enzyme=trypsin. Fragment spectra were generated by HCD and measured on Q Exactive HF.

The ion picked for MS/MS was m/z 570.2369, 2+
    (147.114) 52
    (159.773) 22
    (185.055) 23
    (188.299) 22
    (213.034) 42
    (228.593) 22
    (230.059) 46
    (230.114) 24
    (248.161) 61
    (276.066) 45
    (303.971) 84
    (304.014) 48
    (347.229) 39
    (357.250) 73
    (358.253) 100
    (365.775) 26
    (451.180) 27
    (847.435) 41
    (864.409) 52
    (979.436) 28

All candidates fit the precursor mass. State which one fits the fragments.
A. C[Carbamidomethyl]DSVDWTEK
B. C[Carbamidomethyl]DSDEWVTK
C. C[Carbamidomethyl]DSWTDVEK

B
Tally of matched b and y ions: 4 for A, 6 for B and 4 for C.

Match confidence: very high
Peak assignments:
248.161 → y2+
147.114 → y1+
864.409 → y7+
276.066 → b2+
347.229 → y3+
979.436 → y8+